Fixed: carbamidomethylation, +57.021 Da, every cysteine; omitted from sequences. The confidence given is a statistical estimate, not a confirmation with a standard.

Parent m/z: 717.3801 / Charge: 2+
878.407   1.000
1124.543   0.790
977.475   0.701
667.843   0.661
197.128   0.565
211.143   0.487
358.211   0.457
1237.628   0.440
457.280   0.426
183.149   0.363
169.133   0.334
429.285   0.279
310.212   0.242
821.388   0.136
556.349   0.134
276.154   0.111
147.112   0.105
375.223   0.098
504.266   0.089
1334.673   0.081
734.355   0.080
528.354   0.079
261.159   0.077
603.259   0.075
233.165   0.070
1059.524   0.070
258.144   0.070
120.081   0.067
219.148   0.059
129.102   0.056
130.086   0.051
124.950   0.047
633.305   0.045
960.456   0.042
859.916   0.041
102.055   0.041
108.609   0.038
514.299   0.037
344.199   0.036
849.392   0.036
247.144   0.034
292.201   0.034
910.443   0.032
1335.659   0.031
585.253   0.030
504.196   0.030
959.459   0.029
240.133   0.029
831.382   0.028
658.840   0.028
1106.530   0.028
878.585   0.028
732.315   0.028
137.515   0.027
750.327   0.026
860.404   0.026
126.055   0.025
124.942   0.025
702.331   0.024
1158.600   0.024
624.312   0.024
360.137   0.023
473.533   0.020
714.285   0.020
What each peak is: 147.11 y1 +K; 276.15 y2 +E; 375.22 y3 +V; 504.27 y4 +E; 633.31 y5 +E; 734.36 y6 +T; 821.39 y7 +S; 878.41 y8 +G; 977.48 y9 +V; 1124.54 y10 +F; 1237.63 y11 +L; 1334.67 y12 +P; 667.84 y12++; 197.13 b2 +VP; 310.21 b3 +L; 457.28 b4 +F; 556.35 b5 +V; 1059.52 b10; 1158.60 b11 +V; 129.10 y1-H2O; 130.09 y1-NH3; 258.14 y2-H2O; 860.40 y8-H2O; 959.46 y9-H2O; 960.46 y9-NH3; 1106.53 y10-H2O; 658.84 y12-H2O++; 292.20 b3-H2O; 169.13 a2; 429.29 a4; 528.35 a5; 183.15 int PL-CO; 211.14 int PL; 219.15 int FV-CO; 233.17 int LF-CO; 247.14 int FV; 261.16 int LF; 358.21 int PLF; 360.14 int TEE; 514.30 int PLFVG; 102.06 imm E; 120.08 imm F
Proposed peptides:
1) VPLFVGSTEEVEK (prob. 99%)
PTMs: none; Mass error: +0.5 ppm; Matched intensity: 92%; Bond coverage: 12 of 12; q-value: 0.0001; Protein's organism: Marchantia polymorpha; Order taken from the database: none

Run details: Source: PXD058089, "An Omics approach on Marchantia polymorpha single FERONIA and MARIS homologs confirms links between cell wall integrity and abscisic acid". The biological source of the sample is Marchantia polymorpha. Experimental condition: run type: fraction series; material: thallus with rhizoids; pooled conditions: Tak-1, Tak-2, Mpfer-1, Mpmri-1; extract: strong cation exchange fractionation; fraction: SCX fraction 6. The enzyme used for digestion was trypsin. Which instrument and fragmentation? Q Exactive Plus and HCD.